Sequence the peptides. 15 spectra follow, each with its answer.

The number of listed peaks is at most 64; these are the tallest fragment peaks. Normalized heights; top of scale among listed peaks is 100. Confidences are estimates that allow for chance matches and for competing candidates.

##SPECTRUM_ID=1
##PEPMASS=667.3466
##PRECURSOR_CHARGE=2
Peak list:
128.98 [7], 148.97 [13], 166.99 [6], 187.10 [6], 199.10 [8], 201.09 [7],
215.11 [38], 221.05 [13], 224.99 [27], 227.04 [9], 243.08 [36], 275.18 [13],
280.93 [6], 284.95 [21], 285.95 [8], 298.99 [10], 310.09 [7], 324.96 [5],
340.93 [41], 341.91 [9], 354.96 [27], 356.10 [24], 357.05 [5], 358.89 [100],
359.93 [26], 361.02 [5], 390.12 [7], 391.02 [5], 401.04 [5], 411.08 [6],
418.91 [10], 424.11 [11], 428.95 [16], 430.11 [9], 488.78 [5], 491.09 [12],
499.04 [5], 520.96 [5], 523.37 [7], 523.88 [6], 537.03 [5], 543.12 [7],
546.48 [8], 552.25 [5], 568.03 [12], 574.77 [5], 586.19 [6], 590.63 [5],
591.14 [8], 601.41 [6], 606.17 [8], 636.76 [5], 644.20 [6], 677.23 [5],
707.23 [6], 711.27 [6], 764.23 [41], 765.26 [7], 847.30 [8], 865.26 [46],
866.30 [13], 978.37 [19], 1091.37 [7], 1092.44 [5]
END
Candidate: ELLITGTDTDAGK [confident, 99%]
Annotation:
y3 +AGK: 275.18
y4 +D: 390.12
y5 +T: 491.09
y6 +D: 606.17
y7 +T: 707.23
y8 +G: 764.23
y9 +T: 865.26
y10 +I: 978.37
y11 +L: 1091.37
y11^2: 546.48
b2 +EL: 243.08
b3 +L: 356.10
y1-18: 128.98
y2-17: 187.10
y9-18: 847.30
y9-18^2: 424.11
b2-18: 224.99
b5-18: 552.25
a2: 215.11
b3+i: 357.05
y8+i: 765.26
y9+i: 866.30
y11+i: 1092.44

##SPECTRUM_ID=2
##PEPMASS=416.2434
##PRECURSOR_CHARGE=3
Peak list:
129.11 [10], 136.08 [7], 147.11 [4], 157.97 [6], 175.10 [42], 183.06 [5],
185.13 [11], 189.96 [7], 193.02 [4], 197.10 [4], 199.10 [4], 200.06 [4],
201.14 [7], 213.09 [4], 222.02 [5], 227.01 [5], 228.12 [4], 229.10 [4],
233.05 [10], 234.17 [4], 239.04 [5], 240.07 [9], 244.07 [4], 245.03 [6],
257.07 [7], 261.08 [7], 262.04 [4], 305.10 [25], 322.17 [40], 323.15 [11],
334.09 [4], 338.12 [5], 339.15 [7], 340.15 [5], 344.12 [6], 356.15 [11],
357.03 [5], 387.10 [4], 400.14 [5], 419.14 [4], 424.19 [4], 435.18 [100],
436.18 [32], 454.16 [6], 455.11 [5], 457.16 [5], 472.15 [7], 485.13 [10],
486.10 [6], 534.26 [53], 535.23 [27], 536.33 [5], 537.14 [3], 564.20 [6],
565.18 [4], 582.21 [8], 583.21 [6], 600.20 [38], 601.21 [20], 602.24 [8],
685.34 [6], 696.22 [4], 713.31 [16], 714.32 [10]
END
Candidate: KQVEDIVIFR [confident, 99%]
Annotation:
y1 +R: 175.10
y2 +F: 322.17
y3 +I: 435.18
y4 +V: 534.26
b2 +KQ: 257.07
b2^2: 129.11
b3 +V: 356.15
b4 +E: 485.13
b5 +D: 600.20
b6 +I: 713.31
y2-17: 305.10
b2-18: 239.04
b2-17: 240.07
b3-18: 338.12
b3-17: 339.15
y3+i: 436.18
b5+i: 601.21

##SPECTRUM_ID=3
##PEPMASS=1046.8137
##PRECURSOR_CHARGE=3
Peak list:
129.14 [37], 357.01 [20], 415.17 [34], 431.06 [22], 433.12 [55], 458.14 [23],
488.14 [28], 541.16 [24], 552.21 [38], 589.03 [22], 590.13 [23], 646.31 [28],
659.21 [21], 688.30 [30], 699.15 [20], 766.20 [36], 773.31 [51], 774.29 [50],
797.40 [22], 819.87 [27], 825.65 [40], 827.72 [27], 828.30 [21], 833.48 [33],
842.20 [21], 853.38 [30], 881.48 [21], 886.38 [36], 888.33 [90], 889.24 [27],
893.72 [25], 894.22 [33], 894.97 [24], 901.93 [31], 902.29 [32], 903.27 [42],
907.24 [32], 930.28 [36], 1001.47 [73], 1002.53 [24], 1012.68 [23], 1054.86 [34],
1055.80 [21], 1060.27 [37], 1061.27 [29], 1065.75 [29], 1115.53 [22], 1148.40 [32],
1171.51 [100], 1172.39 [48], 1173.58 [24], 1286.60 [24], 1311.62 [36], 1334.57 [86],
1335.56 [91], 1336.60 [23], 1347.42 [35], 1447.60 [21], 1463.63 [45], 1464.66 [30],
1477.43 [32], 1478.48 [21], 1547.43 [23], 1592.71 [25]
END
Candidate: DTDRDYYMSAEEAKEYGLIDQVIEER [confident, 99%]
Annotation:
y3 +EER: 433.12
y6 +QVI: 773.31
y7 +D: 888.33
y8 +I: 1001.47
y10 +GL: 1171.51
y11 +Y: 1334.57
y12 +E: 1463.63
b4: 488.14
b6 +DY: 766.20
b8 +YM: 1060.27
b11 +SAE: 1347.42
b13 +EA: 1547.43
b15^2 +KE: 903.27
b17^2 +YG: 1012.68
b15-18^2: 893.72
y7+i: 889.24
y8+i: 1002.53
b8+i: 1061.27
y10+i: 1172.39
y11+i: 1335.56
y12+i: 1464.66

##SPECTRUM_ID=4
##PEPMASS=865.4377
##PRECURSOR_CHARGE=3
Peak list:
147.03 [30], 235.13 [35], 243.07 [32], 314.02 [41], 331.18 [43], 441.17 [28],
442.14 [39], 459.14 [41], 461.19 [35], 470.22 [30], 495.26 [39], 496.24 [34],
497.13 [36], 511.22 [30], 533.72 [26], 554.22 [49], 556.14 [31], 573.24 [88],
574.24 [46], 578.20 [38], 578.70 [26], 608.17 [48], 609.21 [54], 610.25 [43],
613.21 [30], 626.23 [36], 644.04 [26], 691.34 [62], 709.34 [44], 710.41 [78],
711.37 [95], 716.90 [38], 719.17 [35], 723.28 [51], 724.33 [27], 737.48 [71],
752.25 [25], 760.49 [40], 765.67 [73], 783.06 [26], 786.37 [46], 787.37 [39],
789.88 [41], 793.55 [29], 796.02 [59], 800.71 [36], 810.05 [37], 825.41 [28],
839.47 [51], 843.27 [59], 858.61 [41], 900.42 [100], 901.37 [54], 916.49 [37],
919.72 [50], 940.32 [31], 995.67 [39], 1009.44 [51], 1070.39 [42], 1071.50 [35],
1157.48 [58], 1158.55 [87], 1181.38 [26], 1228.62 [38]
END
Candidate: DPHFLLTNADGNAASGINNVNQALK [confident, 99%]
Annotation:
y1 +K: 147.03
y3 +AL: 331.18
y4 +Q: 459.14
y5 +N: 573.24
y7 +NV: 786.37
y8 +N: 900.42
y10 +GI: 1070.39
y11 +S: 1157.48
y12 +A: 1228.62
y16^2: 793.55
b4: 497.13
b6 +LL: 723.28
b8^2 +TN: 470.22
b9 +A: 1009.44
b11 +DG: 1181.38
b14^2 +NAA: 719.17
y4-18: 441.17
b16-17^2: 783.06
b6+i: 724.33
y8+i: 901.37
y10+i: 1071.50

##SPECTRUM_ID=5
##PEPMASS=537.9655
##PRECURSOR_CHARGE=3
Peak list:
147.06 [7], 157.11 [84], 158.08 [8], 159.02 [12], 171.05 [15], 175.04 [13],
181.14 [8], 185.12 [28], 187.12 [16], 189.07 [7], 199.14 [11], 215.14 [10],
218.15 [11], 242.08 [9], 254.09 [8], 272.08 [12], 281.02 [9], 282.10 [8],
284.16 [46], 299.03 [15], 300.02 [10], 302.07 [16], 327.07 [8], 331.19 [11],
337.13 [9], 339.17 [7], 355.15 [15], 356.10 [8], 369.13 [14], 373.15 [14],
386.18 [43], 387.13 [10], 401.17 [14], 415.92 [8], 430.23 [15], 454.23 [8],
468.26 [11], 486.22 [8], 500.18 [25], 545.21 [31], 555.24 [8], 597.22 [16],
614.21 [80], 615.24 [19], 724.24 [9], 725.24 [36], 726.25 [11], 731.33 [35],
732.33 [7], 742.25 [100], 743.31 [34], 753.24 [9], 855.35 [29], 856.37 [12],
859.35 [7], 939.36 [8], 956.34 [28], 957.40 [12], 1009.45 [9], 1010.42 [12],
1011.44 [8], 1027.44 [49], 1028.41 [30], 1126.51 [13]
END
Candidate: AISTLVATIQNNPNR [confident, 99%]
Annotation:
y1 +R: 175.04
y3 +PN: 386.18
y4 +N: 500.18
y5 +N: 614.21
y6 +Q: 742.25
y7 +I: 855.35
y8 +T: 956.34
y9 +A: 1027.44
y10 +V: 1126.51
b2 +AI: 185.12
b3 +S: 272.08
b4 +T: 373.15
b5 +L: 486.22
y3-17: 369.13
y5-17: 597.22
y6-18: 724.24
y6-17: 725.24
y8-17: 939.36
y9-18: 1009.45
y9-17: 1010.42
b3-18: 254.09
b4-18: 355.15
b5-18: 468.26
a2 or y1-18: 157.11
y3+i: 387.13
y5+i: 615.24
y6-17+i: 726.25
y6+i: 743.31
y7+i: 856.37
y8+i: 957.40
y9-17+i: 1011.44
y9+i: 1028.41

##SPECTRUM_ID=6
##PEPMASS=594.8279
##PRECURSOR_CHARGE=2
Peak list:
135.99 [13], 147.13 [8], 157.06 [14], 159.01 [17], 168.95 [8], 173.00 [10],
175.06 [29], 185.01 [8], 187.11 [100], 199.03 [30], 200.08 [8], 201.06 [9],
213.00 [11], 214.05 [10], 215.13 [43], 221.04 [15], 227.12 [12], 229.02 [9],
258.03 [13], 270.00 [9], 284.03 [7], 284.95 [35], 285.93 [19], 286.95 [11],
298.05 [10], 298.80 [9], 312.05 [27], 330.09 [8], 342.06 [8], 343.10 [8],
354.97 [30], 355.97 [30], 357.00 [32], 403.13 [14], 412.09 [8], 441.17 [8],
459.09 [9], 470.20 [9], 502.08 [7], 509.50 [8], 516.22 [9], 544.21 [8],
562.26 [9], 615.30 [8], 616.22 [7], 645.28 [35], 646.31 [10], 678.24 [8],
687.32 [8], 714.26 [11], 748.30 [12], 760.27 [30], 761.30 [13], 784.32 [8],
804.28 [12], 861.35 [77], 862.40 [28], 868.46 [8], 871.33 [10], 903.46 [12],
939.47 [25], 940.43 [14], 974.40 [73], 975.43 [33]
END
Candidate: TLLTDELIDR [confident, 99%]
Annotation:
y1 +R: 175.06
y3 +ID: 403.13
y4 +L: 516.22
y5 +E: 645.28
y6 +D: 760.27
y7 +T: 861.35
y8 +L: 974.40
b2 +TL: 215.13
b5 +LTD: 544.21
y1-18: 157.06
a2: 187.11
y5+i: 646.31
y6+i: 761.30
y7+i: 862.40
y8+i: 975.43

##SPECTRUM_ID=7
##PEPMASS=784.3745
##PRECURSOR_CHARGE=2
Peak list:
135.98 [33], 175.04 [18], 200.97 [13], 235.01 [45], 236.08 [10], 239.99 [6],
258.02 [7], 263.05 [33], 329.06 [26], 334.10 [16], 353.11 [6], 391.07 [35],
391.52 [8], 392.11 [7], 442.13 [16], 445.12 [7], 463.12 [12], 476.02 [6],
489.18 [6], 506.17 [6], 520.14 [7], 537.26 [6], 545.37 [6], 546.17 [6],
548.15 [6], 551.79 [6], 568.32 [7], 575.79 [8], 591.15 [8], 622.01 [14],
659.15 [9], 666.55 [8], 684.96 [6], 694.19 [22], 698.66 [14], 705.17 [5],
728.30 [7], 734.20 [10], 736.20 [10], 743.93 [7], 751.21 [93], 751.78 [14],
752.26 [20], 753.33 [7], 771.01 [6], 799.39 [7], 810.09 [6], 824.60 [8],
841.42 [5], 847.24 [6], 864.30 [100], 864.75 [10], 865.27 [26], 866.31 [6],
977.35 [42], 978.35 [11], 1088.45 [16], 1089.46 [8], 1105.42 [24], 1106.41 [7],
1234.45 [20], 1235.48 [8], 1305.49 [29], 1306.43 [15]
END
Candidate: YVAEQIIGGMDTDR [confident, 99%]
Annotation:
y1 +R: 175.04
y3 +TD: 391.07
y4 +D: 506.17
y6 +GM: 694.19
y7 +G: 751.21
y8 +I: 864.30
y9 +I: 977.35
y10 +Q: 1105.42
y11 +E: 1234.45
y12 +A: 1305.49
b2 +YV: 263.05
b3 +A: 334.10
b4 +E: 463.12
b5 +Q: 591.15
y7-17: 734.20
y8-17: 847.24
y10-17: 1088.45
b4-18: 445.12
b7-18: 799.39
a2: 235.01
y9+i: 978.35
y10-17+i: 1089.46
y10+i: 1106.41
y11+i: 1235.48
y12+i: 1306.43

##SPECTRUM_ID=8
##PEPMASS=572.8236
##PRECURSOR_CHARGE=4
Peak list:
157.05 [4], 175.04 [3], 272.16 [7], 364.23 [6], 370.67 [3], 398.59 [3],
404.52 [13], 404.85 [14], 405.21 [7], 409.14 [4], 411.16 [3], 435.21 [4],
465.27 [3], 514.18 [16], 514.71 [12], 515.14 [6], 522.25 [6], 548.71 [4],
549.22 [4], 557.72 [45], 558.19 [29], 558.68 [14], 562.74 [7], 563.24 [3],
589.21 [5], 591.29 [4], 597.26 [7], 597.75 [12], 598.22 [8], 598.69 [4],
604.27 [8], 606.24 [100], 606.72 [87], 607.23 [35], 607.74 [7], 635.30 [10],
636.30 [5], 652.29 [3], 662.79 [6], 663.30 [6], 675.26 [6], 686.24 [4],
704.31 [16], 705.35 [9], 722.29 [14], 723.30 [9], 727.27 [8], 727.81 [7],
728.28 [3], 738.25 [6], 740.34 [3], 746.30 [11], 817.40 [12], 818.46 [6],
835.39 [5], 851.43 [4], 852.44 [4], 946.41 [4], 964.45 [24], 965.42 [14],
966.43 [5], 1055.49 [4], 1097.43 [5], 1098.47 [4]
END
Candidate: LIHTGISIELPSGTEAQIRPR [confident, 99%]
Annotation:
y1 +R: 175.04
y2 +P: 272.16
y6: 740.34
y9^2 +GTE: 514.18
y10^2 +S: 557.72
y11^2 +P: 606.24
y11^3: 404.85
y12^2 +L: 662.79
y13^2 +E: 727.27
b3 +LIH: 364.23
b4 +T: 465.27
b5 +G: 522.25
b6 +I: 635.30
b7 +S: 722.29
b8 +I: 835.39
b9 +E: 964.45
y1-18: 157.05
y3-17: 411.16
y5-17: 652.29
y7-18: 851.43
b7-18: 704.31
b8-18: 817.40
b9-18: 946.41
y11-17^2 or y11-18^2: 597.75
b6+i: 636.30
b7-18+i: 705.35
b7+i: 723.30
b8-18+i: 818.46
b9+i: 965.42

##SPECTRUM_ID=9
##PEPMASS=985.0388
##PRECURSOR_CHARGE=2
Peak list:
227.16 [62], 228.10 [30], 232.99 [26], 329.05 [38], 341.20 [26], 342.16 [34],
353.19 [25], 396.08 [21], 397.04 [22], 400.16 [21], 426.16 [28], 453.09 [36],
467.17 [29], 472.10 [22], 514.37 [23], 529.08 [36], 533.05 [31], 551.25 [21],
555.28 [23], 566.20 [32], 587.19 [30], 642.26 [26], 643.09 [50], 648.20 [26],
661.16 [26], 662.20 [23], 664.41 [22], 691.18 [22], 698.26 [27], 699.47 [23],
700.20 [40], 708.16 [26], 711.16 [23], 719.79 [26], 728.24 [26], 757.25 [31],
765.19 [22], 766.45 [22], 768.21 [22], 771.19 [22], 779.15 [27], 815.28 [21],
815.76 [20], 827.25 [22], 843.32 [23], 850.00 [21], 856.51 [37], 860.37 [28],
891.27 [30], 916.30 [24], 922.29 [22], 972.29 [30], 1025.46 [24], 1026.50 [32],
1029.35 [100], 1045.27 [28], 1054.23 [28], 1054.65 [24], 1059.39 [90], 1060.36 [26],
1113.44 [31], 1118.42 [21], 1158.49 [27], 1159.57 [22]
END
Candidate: LLNLEDIVPAEC(cam)ALSALK [fairly confident, 90%]
Annotation:
y8: 891.27
y10 +PA: 1059.39
y11 +V: 1158.49
b2 +LL: 227.16
b3 +N: 341.20
b6 +LED: 698.26
y4-18: 400.16
b5-17: 566.20
a4: 426.16
a5: 555.28
y10+i: 1060.36
y11+i: 1159.57

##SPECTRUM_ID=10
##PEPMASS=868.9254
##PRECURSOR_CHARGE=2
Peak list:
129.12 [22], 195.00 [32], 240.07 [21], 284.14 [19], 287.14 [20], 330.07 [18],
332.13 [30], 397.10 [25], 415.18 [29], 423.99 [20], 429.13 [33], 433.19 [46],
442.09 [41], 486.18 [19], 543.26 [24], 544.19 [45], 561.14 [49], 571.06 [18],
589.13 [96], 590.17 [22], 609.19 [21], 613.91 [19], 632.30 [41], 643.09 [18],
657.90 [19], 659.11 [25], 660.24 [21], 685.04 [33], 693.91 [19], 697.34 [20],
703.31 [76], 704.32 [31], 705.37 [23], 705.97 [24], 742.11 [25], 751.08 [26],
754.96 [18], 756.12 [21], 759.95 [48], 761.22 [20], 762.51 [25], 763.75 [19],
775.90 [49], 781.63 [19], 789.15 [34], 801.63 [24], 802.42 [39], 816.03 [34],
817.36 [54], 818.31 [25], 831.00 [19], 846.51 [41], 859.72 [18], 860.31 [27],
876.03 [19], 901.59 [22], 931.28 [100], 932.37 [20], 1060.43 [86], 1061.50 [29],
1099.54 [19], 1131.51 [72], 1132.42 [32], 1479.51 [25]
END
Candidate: QESNFAEEVAAQTGKK [confident, 99%]
Annotation:
y3 +GKK: 332.13
y4 +T: 433.19
y5 +Q: 561.14
y6 +A: 632.30
y7 +A: 703.31
y8 +V: 802.42
y9 +E: 931.28
y10 +E: 1060.43
y11 +A: 1131.51
y14 +SNF: 1479.51
y4-18: 415.18
y5-18: 543.26
y5-17: 544.19
b2-18: 240.07
b4-17: 442.09
b5-17: 589.13
b6-18: 659.11
b7-17: 789.15
parent-18^2: 859.72
b5-17+i: 590.17
y7+i: 704.32
y9+i: 932.37
y10+i: 1061.50
y11+i: 1132.42

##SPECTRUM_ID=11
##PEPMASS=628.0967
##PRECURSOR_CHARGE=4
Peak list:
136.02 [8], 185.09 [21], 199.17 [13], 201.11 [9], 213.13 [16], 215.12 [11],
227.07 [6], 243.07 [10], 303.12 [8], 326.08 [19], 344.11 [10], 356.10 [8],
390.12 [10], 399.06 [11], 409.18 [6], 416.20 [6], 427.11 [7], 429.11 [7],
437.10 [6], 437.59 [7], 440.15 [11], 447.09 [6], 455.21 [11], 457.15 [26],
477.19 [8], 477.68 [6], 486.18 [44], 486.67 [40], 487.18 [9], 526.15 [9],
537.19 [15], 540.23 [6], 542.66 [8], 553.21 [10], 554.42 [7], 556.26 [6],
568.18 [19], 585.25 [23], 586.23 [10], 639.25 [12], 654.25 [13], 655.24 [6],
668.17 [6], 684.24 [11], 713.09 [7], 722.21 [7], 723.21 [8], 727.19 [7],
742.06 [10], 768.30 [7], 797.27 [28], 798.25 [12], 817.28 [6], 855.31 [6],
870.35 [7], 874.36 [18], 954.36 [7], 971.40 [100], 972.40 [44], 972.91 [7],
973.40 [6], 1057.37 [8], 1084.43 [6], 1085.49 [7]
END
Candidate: VILELAESNIETLIPGYTHLQR [confident, 99%]
Annotation:
y2 +QR: 303.12
y3 +L: 416.20
y4 +H: 553.21
y5 +T: 654.25
y6 +Y: 817.28
y6^2: 409.18
y7 +G: 874.36
y7^2: 437.59
y8 +P: 971.40
y8^2: 486.18
y9 +I: 1084.43
y9^2: 542.66
b2 +VI: 213.13
b3 +L: 326.08
b4 +E: 455.21
b5 +L: 568.18
b6 +A: 639.25
b7 +E: 768.30
b8 +S: 855.31
y3-17: 399.06
y8-17: 954.36
a2: 185.09
a5: 540.23
Imm-Y: 136.02
y5+i: 655.24
y8+i: 972.40

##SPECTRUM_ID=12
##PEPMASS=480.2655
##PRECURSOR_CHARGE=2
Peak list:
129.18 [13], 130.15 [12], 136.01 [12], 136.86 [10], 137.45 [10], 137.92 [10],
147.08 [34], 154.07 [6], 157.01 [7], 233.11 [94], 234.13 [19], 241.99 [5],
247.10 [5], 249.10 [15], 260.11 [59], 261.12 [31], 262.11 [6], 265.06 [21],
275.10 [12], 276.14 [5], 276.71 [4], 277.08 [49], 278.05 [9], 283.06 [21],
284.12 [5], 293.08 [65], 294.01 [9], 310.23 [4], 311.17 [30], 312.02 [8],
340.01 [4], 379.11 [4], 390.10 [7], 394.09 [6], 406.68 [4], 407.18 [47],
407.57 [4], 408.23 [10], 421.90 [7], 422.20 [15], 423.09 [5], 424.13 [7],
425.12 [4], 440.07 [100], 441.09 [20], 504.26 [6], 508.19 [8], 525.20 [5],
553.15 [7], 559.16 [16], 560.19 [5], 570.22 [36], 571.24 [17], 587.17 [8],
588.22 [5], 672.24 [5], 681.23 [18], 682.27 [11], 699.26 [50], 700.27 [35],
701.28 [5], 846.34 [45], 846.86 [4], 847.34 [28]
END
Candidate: LFEYFLK [confident, 99%]
Annotation:
y1 +K: 147.08
y2 +L: 260.11
y3 +F: 407.18
y4 +Y: 570.22
y5 +E: 699.26
y6 +F: 846.34
b3 +LFE: 390.10
b4 +Y: 553.15
y5-18: 681.23
a2: 233.11
a4: 525.20
a5: 672.24
Imm-Y: 136.01
y4+i: 571.24

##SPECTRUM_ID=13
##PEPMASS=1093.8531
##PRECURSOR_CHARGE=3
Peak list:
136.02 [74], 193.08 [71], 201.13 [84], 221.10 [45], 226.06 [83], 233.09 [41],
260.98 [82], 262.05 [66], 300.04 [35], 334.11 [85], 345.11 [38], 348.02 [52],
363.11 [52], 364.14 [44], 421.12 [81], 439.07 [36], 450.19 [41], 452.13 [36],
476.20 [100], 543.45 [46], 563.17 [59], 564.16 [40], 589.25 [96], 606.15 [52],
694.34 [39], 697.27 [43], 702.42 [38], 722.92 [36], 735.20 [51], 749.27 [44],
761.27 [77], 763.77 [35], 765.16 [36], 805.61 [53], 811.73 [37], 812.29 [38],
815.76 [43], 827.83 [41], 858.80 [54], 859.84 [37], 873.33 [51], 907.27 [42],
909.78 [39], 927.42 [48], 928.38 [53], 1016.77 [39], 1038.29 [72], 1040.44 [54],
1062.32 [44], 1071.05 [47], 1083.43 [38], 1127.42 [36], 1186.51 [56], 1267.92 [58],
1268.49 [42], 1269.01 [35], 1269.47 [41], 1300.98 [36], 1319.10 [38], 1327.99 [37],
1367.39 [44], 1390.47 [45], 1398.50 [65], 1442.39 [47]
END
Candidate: GYISPYFATDM(ox)ERM(ox)EASLEEPQILITDK [fairly confident, 90%]
Annotation:
y2 +DK: 262.05
y3 +T: 363.11
y4 +I: 476.20
y5 +L: 589.25
y6 +I: 702.42
y8 +PQ: 927.42
y18^2: 1083.43
b2 +GY: 221.10
b3 +I: 334.11
b4 +S: 421.12
a2: 193.08
Imm-Y: 136.02

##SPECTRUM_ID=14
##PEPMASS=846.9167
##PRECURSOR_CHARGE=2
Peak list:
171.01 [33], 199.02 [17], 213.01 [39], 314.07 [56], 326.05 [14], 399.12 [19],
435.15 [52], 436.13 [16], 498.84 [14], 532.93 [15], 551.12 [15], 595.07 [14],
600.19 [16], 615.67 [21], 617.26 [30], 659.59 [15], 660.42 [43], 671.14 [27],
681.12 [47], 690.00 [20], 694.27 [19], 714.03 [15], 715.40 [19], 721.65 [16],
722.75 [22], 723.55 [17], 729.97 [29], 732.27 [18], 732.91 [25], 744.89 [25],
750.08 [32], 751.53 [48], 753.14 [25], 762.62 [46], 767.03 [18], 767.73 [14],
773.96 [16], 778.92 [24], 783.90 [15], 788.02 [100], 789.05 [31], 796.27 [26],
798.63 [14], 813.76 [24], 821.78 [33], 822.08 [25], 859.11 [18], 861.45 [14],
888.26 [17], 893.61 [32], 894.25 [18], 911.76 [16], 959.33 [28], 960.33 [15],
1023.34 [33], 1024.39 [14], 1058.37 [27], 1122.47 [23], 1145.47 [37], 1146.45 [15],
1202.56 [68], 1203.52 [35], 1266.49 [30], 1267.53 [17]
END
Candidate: TPDLGSVNLDM(ox)VPYR [confident, 99%]
Annotation:
y3 +PYR: 435.15
y5 +M(ox)V: 681.12
y6 +D: 796.27
y8 +NL: 1023.34
y9 +V: 1122.47
y11 +GS: 1266.49
b2 +TP: 199.02
b3 +D: 314.07
a2: 171.01
a4: 399.12
y3+i: 436.13
y8+i: 1024.39
y11+i: 1267.53

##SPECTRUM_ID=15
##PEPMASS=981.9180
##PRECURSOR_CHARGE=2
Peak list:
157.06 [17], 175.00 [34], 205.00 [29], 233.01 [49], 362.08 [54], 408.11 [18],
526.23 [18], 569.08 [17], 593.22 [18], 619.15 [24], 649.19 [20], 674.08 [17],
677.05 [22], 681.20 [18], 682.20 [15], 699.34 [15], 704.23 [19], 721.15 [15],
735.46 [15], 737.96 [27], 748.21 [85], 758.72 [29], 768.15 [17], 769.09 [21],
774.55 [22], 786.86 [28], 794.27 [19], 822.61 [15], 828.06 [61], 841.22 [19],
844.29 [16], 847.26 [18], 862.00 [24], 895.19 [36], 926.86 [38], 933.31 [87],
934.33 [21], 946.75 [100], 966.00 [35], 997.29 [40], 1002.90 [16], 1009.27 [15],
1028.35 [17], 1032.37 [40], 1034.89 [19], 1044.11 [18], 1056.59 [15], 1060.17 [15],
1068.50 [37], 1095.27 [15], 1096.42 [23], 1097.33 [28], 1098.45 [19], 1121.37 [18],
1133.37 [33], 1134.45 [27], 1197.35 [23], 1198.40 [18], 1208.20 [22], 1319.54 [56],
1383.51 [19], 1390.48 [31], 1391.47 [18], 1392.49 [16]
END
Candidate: TMEFAGETVGQMTM(ox)EER [fairly confident, 90%]; TMEFAGETVGQM(ox)TMEER [doubtful, 10%]
Annotation for the leading candidate:
y1 +R: 175.00
y5: 681.20
y8 +GQM: 997.29
y9 +V: 1096.42
y10 +T: 1197.35
b2 +TM: 233.01
b3 +E: 362.08
y1-18: 157.06
y6-18: 794.27
b6-18: 619.15
b7-18: 748.21
b11-18: 1133.37
a2: 205.00
y12 or b13: 1383.51
b11-18+i: 1134.45
y10+i: 1198.40

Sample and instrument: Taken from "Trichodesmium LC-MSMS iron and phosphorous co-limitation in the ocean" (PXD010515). Derived from Trichodesmium erythraeum IMS101. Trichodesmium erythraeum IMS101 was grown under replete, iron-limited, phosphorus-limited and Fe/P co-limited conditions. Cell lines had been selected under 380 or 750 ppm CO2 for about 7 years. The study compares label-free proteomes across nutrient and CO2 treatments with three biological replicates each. Proteins extracted, embedded in polyacrylamide tube gel, reduced, alkylated, trypsin digested, peptides extracted; label-free LC-MS/MS on Orbitrap Fusion. Recorded for this sample: strain: IMS101. Proteolysis: trypsin. Acquired on Orbitrap Fusion. Low-resolution MS/MS; allow 0.5 m/z on fragment masses.